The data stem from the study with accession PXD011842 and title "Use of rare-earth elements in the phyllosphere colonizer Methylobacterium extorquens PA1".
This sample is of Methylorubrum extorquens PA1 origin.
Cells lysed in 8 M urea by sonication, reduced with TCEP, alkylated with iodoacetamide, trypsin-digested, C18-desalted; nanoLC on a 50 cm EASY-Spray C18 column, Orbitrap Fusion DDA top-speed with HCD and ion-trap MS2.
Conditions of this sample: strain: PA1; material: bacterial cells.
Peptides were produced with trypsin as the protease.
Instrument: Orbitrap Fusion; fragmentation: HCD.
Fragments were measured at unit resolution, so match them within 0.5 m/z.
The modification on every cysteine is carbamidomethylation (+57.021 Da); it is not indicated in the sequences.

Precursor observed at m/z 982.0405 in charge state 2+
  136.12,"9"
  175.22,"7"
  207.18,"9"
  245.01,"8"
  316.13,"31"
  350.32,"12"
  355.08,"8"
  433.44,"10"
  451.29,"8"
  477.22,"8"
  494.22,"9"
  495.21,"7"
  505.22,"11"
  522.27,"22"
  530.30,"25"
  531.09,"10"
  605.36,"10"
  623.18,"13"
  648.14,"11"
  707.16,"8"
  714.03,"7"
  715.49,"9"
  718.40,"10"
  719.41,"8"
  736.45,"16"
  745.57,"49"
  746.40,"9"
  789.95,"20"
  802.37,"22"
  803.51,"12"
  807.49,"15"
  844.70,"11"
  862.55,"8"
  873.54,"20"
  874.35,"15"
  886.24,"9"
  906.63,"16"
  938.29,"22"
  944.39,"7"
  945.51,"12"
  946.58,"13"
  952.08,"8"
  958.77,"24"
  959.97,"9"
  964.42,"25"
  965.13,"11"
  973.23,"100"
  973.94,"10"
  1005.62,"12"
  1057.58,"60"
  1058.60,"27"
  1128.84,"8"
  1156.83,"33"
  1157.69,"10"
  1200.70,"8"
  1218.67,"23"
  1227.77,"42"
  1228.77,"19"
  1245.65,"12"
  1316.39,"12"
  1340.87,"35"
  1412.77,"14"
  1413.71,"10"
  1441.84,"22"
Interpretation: AQGQHTLAVVNVPTSTIAR (confidence 0.99)
Modifications: none
Formula: C84H143N27O27
Theoretical neutral mass: 1962.0647 Da
Intensity explained: 63%
Source protein: Glutamine--fructose-6-phosphate aminotransferase [isomerizing] (glmS, A0AAX3WDS7)
Protein positions: 363-381
Protein's organism: Methylorubrum extorquens
Measured neutral mass: 1962.066 Da
Order not fixed by the main ion series: Q2-Q4, P13-A18
Peaks accounted for:
175.22	y_1
494.22	a_5
505.22	b_5-NH3
522.27	b_5
530.30	y_5-NH3
605.36	b_6-H2O
623.18	b_6
718.40	b_7-H2O
736.45	b_7
745.57	y_7
746.40	y_7 isotope
789.95	y_15++
807.49	b_8
844.70	y_8
906.63	b_9
946.58	y_18++
958.77	y_9
973.23	prec-H2O++
973.94	prec-NH3++
1005.62	b_10
1057.58	y_10
1058.60	y_10 isotope
1156.83	y_11
1157.69	y_11 isotope
1200.70	b_12-H2O
1218.67	b_12
1227.77	y_12
1228.77	y_12 isotope
1340.87	y_13
1441.84	y_14